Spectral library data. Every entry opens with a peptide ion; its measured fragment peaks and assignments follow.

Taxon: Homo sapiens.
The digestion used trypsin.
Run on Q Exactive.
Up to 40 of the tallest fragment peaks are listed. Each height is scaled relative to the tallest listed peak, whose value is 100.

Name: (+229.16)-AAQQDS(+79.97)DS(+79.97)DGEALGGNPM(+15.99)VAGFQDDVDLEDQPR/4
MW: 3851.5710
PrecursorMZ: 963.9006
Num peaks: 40
120.081 50 imm. F
153.102 17
175.119 43 y1+
230.170 41 cleaved tag
245.095 90 int PM(+15.99)
255.145 25 y2-NH3+
272.171 45 y2+
276.133 14 int FQ
280.166 14
301.207 37 b1+
344.163 31 int PM(+15.99)V
372.244 39 b2+
376.275 22
382.220 19 y3-H2O+
383.203 17 y3-NH3+
400.229 75 y3+
415.201 16 int PM(+15.99)VA
500.302 85 b3+
515.258 35 y4+
556.245 15
584.757 31
628.360 100 b4+
633.746 17
640.269 15
644.302 32 y5+
649.278 29
684.799 17
699.426 17
726.360 14 b5-NH3+
743.388 37 b5+
757.381 67 y6+
812.410 19 b6-H3PO4+
872.409 50 y7+
927.439 24 b7-H3PO4+
971.481 35 y8+
1086.507 33 y9+
1111.488 17
1201.532 27 y10+
1329.591 14 y11+
1533.683 31 y13+
Certainty: 0.99

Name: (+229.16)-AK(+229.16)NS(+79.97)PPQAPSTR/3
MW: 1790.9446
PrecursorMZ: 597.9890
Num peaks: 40
175.119 29 y1+
230.170 74 cleaved tag
248.180 76
273.212 11 a1+
301.207 12 b1+
315.738 18
323.171 11 int PPQ
329.735 23 b2++
372.760 26
376.275 13
386.757 25 b3++
394.207 15 int PPQA
408.278 12
416.276 22
421.268 100 b4-H3PO4++
430.273 44
443.224 21 y4-NH3+
455.797 19
460.250 26 y4+
469.793 21 b5-H3PO4++
477.323 27
531.287 21 y5+
565.329 35 parent-H3PO4+++
568.352 11
571.332 48
582.349 24 b7-H3PO4++
591.354 16
659.348 12 y6+
686.413 10
687.410 19
756.398 35 y7+
769.425 12
769.929 14
770.430 32
772.508 11 b3+
778.934 15
779.436 29
836.425 12 y8-NH3+
841.528 10 b4-H3PO4+
853.450 90 y8+
Certainty: 0.99

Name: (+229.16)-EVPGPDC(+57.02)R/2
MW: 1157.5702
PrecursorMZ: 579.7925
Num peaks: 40
112.050 6
112.087 7 imm. R-NH3
115.086 7
116.070 6
133.043 6 imm. C(cam)
140.081 6
155.081 8 int PG
158.092 12 y1-NH3+
175.119 21 y1+
176.159 7
188.159 9
203.059 6
213.087 8 int PD
230.170 35 cleaved tag
244.139 6
255.144 15
272.171 11
318.122 14 y2-NH3+
331.217 35 a1+
335.149 100 y2+
359.212 85 b1+
367.160 16 int PGPD
430.285 22 a2+
458.280 39 b2+
460.258 6
544.217 7
570.335 6
589.302 11
612.353 24 b4+
641.270 7
684.274 11 y6-NH3+
701.301 21 y6+
717.362 8
774.381 26
800.369 14 y7+
824.434 8 b6+
859.468 6
1000.505 8
1001.445 11
1001.510 10
Certainty: 0.99